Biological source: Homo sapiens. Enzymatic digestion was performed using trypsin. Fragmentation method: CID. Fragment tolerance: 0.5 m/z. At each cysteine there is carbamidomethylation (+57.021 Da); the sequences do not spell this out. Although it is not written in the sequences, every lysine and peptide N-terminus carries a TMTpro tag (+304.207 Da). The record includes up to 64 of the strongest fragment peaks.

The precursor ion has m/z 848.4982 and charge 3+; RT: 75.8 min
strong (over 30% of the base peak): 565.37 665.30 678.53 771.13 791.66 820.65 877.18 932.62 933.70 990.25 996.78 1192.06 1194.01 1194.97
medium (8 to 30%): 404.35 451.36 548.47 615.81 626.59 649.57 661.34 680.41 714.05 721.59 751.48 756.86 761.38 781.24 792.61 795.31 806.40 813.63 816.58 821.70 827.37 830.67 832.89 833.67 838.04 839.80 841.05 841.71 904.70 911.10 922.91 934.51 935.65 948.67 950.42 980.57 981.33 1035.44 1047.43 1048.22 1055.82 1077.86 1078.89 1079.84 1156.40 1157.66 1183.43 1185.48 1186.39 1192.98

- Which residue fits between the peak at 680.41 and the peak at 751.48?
  The match is alanine (A): gap 71.07, residue mass 71.04.

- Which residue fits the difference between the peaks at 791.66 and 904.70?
  The spacing of 113.04 matches leucine or isoleucine (L/I), whose residue mass is 113.08.

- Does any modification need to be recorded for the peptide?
  No reportable modification.

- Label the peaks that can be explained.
  451.36 is y1, 565.37 is b2 or y2, 649.57 is b6++, 678.53 is y3, 680.41 is b3, 714.05 is b7++, 751.48 is b4, 771.13 is b8++, 791.66 is y4, 792.61 is y4 iso1, 820.65 is b9++, 877.18 is b10++, 904.70 is y5, 932.62 is y11++, 933.70 is b11++, 981.33 is b12-H2O++ or y12-H2O++, 990.25 is b12++ or y12++, 1055.82 is y13++

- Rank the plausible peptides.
  EMDANKENVILINK
Estimated probability: 99%

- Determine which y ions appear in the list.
  y1, y3, y4, y5, y11 and y13.

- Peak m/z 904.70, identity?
  Identity of m/z 904.70: y5 - the last 5 residues (ILINK), charge 1+.

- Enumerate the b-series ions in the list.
  b3, b4, b6, b7, b8, b9, b10 and b11.